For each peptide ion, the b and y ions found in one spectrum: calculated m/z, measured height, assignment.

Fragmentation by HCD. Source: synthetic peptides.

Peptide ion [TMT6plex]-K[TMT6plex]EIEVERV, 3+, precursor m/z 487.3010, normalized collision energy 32
118.0863	10	y1+
274.1874	35	y2+
294.2177	13	b1++
358.7390	49	b2++
403.2299	8	y3+
415.2810	24	b3++
479.8023	95	b4++
502.2984	18	y4+
529.3365	53	b5++
593.8578	100	b6++
631.3409	15	y5+
744.4250	15	y6+
873.4677	8	y7+

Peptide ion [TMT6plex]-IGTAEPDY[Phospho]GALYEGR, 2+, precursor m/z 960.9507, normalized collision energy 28
175.1190	15	y1+
232.1404	66	y2+
343.2543	66	b1+
361.1830	21	y3+
400.2757	20	b2+
501.3234	25	b3+
524.2463	20	y4+
572.3605	38	b4+
610.7528	4	y10++
637.3304	8	y5+
701.4031	100	b5+
708.3675	3	y6+
765.3890	6	y7+
798.4559	1	b6+
913.4828	45	b7+
1008.4186	36	y8+
1156.5125	2	b8+
1213.5339	1	b9+
1220.4983	31	y10+
1284.5710	4	b10+
1397.6552	4	b11+
1560.7185	2	b12+
1578.6472	4	y14+
1689.7611	1	b13+

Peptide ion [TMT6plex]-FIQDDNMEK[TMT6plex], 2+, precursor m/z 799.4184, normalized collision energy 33
376.2757	94	y1+
377.2386	100	b1+
490.3227	51	b2+
505.3183	21	y2+
618.3813	25	b3+
636.3588	19	y3+
733.4082	59	b4+
750.4017	71	y4+
848.4351	60	b5+
865.4287	42	y5+
962.4781	20	b6+
980.4556	25	y6+
1093.5186	15	b7+
1108.5142	24	y7+
1221.5983	29	y8+
1222.5612	26	b8+

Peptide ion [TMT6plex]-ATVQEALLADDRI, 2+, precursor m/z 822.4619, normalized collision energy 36
288.2030	66	y2+
301.2073	37	b1+
402.2550	36	b2+
403.2299	100	y3+
501.3234	26	b3+
518.2569	5	y4+
589.2940	7	y5+
629.3820	23	b4+
702.3781	8	y6+
756.9146	11	b12++
758.4246	30	b5+
815.4622	5	y7+
829.4617	38	b6+
886.4993	14	y8+
942.5458	26	b7+
1015.5419	5	y9+
1055.6299	11	b8+
1126.6670	5	b9+
1143.6005	7	y10+
1241.6938	14	b10+
1242.6688	15	y11+
1343.7166	5	y12+
1356.7208	4	b11+

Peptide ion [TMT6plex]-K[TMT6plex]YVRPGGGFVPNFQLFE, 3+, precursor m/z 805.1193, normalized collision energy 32
148.0604	8	y1+
295.1288	35	y2+
408.2129	3	y3+
503.3341	2	b4++
536.2715	1	y4+
580.3712	2	b6++
587.4281	2	b1+
608.8820	2	b7++
637.3927	1	b8++
710.9269	20	b9++
760.4611	100	b10++
808.9875	2	b11++
866.0090	69	b12++
894.4356	2	y7+
939.5432	41	b13++
1003.5724	70	b14++
1060.1145	18	b15++
1519.9149	1	b10+

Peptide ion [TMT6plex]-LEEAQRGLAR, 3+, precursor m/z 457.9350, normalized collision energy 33
175.1190	44	y1+
246.1561	9	y2+
286.6850	4	y5++
343.2543	13	b1+
350.7143	3	y6++
359.2401	4	y3+
386.2328	100	y7++
416.2616	47	y4+
450.7541	48	y8++
472.2969	43	b2+
478.7718	18	b6++
507.2825	11	b7++
515.2755	13	y9++
563.8245	26	b8++
599.3431	45	b9++
601.3395	51	b3+
672.3766	15	b4+
800.4351	3	b5+

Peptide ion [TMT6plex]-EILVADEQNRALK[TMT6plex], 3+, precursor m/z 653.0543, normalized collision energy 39
358.7527	3	y4++
359.2128	100	b1+
376.2757	53	y1+
472.2969	74	b2+
479.8034	9	y6++
489.3598	28	y2+
544.3247	25	y7++
560.3969	34	y3+
585.3809	85	b3+
684.4493	38	b4+
686.8909	4	y10++
743.4330	4	y11++
755.4865	11	b5+
799.9750	4	y12++
870.5134	34	b6+
999.5560	8	b7+
1087.6421	9	y7+
1127.6146	3	b8+
1202.6691	5	y8+
1241.6575	5	b9+
1273.7062	11	y9+
1372.7745	5	y10+
1485.8586	4	y11+

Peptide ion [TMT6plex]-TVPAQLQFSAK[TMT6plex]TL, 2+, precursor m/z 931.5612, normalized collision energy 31
331.2179	48	b1+
430.2863	100	b2+
590.4075	8	y3+
598.3762	6	b4+
661.4446	6	y4+
716.9217	6	y11++
726.4348	9	b5+
748.4766	10	y5+
766.4559	3	y12++
815.4901	15	b11++
839.5188	5	b6+
866.0139	9	b12++
895.5450	9	y6+
967.5774	5	b7+
1023.6036	7	y7+
1114.6458	2	b8+
1136.6876	6	y8+
1201.6779	2	b9+
1264.7462	3	y9+
1272.7150	1	b10+
1335.7833	2	y10+
1432.8362	26	y11+
1531.9045	2	y12+

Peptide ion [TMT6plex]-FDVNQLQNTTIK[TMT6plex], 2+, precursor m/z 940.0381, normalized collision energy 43
376.2757	46	y1+
377.2386	16	b1+
489.3598	15	y2+
492.2656	100	b2+
590.4075	11	y3+
591.3340	20	b3+
691.4551	8	y4+
705.3769	30	b4+
833.4355	32	b5+
933.5566	5	y6+
946.5195	11	b6+
1046.6407	4	y7+
1074.5781	5	b7+
1188.6211	4	b8+

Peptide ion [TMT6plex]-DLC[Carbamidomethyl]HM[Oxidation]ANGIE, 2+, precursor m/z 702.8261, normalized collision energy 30
148.0604	4	y1+
261.1445	3	y2+
318.1660	1	y3+
345.1971	9	b1+
432.2089	2	y4+
451.7067	55	b5++
458.2812	5	b2+
487.2253	29	b6++
503.2460	4	y5+
544.2468	40	b7++
572.7575	100	b8++
618.3119	22	b3+
629.2995	27	b9++
650.2814	2	y6+
755.3708	21	b4+
902.4062	6	b5+
973.4433	3	b6+